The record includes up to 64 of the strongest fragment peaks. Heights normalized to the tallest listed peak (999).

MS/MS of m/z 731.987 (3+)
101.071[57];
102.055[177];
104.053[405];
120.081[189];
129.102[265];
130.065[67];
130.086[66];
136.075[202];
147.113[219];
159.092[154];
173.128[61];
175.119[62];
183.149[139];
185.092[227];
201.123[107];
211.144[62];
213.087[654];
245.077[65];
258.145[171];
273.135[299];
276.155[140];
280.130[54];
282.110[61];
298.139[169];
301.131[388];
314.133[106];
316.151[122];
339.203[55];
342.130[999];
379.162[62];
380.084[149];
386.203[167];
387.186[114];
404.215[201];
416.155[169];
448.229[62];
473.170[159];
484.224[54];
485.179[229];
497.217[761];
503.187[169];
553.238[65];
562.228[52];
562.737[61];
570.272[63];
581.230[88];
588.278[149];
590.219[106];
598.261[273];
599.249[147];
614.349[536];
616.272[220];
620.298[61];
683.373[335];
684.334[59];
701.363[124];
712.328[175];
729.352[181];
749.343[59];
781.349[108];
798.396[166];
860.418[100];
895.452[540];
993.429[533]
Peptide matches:
1) NWDSLIPDEMPDS[+79.9663]PIQEK	0.99
PTMs: phosphorylation on S13
Chemical formula: C92H141N22O36PS
Calculated mass: 2192.9337 Da
Matched intensity: 89%
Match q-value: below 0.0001
From protein: Pericentrin (PCNT, O95613)
Observed mass: 2192.939 Da
Peaks accounted for: 147.11 y1 | 276.16 y2 | 404.22 y3 | 614.35 y5 | 781.35 y6 | 993.43 y8 | 497.22 y8^2+ | 562.74 y9^2+ | 301.13 b2 | 416.16 b3 | 503.19 b4 | 616.27 b5 | 729.35 b6 | 129.10 y1-H2O | 130.09 y1-NH3 | 258.15 y2-H2O | 386.20 y3-H2O | 387.19 y3-NH3 | 683.37 y6-H3PO4 | 798.40 y7-H3PO4 | 895.45 y8-H3PO4 | 448.23 y8-H3PO4^2+ | 485.18 b4-H2O | 598.26 b5-H2O | 599.25 b5-NH3 | 712.33 b6-NH3 | 273.14 a2 | 588.28 a5 | 701.36 a6 | 173.13 int(SL-CO) | 183.15 int(IP-CO) | 185.09 int(PD-CO) | 201.12 int(SL) | 211.14 int(IP) | 213.09 int(PD) | 245.08 int(DE) | 298.14 int(DSL-H2O) | 316.15 int(DSL) | 339.20 int(PIQ) | 342.13 int(PDE) | 380.08 int(PDS[+79.9663]) | 473.17 int(PDEM) | 590.22 int(PDS[+79.9663]PI) | 101.07 Q immonium | 102.06 E immonium | 104.05 M immonium | 159.09 W immonium

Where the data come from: This sample is of Homo sapiens origin. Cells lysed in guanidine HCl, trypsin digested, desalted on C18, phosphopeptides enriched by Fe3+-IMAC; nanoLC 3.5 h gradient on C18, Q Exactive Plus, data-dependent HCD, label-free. Sample details: health: multiple myeloma; strain: MM.1S; extract: phosphopeptide enrichment (Fe3+-IMAC). The digest was prepared with trypsin. Fragment spectra were generated by HCD and measured on Q Exactive Plus.